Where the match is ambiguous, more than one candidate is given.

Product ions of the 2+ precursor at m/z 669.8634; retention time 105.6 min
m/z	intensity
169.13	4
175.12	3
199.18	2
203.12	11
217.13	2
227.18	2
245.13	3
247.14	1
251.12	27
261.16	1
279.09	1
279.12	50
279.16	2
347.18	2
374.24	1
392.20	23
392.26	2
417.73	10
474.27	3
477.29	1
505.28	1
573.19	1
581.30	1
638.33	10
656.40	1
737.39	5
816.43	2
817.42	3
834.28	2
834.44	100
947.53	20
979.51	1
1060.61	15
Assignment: FMILPVGASTFR
Est. probability: 0.99
Elemental formula: C63H99N15O15S
Precursor mass error: -3.2 ppm
Cleavages seen: 7 of 11
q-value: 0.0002
Labelled peaks: 175.12 [y1]; 199.18 [internal IL-CO]; 217.13 [internal MI-CO]; 227.18 [internal IL]; 245.13 [internal MI]; 251.12 [a2]; 279.12 [b2]; 392.20 [b3]; 417.73 [y8^2+]; 474.27 [y9^2+]; 477.29 [a4]; 505.28 [b4]; 581.30 [y5]; 638.33 [y6]; 737.39 [y7]; 816.43 [y8-H2O]; 817.42 [y8-NH3]; 834.44 [y8]; 947.53 [y9]; 1060.61 [y10]

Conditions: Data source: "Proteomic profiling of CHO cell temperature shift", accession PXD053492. Taxonomy: Cricetulus griseus. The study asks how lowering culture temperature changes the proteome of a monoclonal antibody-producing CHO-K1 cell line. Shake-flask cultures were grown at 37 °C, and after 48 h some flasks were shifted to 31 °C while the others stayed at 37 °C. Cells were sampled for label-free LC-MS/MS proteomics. Conditions of this sample: strain: CHO-K1 (monoclonal antibody producing); material: cells; medium: SFM-II; treatment: 37 °C (no shift). The enzyme used for digestion was trypsin. Spectra were recorded on Orbitrap Eclipse using HCD fragmentation.